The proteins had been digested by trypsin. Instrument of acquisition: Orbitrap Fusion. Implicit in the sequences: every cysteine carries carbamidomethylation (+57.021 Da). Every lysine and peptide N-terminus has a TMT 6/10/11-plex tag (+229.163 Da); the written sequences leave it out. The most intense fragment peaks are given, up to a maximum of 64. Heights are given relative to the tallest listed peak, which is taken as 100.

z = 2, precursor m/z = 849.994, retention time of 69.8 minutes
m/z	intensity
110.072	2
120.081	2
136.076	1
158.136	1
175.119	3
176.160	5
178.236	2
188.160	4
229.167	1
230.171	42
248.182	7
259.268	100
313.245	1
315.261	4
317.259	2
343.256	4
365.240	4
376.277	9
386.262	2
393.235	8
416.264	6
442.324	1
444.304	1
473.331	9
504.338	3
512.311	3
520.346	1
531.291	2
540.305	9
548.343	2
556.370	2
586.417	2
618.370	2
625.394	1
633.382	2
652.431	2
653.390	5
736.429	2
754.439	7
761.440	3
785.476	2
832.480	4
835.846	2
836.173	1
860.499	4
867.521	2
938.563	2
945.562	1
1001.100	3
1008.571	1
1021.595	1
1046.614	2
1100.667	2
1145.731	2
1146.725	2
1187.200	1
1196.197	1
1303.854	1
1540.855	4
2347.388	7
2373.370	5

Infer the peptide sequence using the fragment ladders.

The precursor's neutral mass is 1697.973 Da, given m/z 849.994 and charge 2+.

Beginning at water plus a proton (19.018), read the y ions from the C-terminus:
y1 376.277: +357.259 = K(+229.16)
y2 504.338: +128.061 = Q
y3 633.382: +129.044 = E
y4 761.440: +128.058 = Q
y5 832.480: +71.040 = A
y6 945.562: +113.082 = L/I
y7 1046.614: +101.052 = T
The last y ion falls 652.37 short of MH+, which corresponds to an unassigned stretch

With a proton (1.007) as the starting point, the b ladder from the N-terminus reads:
b1 393.235: +392.228 = Y with the terminal +229.16
b2 540.305: +147.070 = F
b3 653.390: +113.085 = L/I
b4 754.439: +101.049 = T
b5 867.521: +113.082 = L/I
b6 938.563: +71.042 = A

Peptide match YFITIAQEQK; calc. mass 1697.976 Da. Telling L from I takes more than these masses.

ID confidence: 0.99
Fragment assignments: 376.277 = y1+; 504.338 = y2+; 633.382 = y3+; 761.440 = y4+; 832.480 = y5+; 945.562 = y6+; 1046.614 = y7+; 393.235 = b1+; 540.305 = b2+; 653.390 = b3+; 754.439 = b4+; 867.521 = b5+; 938.563 = b6+; 736.429 = b4-H2O+; 365.240 = a1+; 512.311 = a2+; 625.394 = a3+; 120.081 = Imm-F; 136.076 = Imm-Y; 230.171 = cleaved tag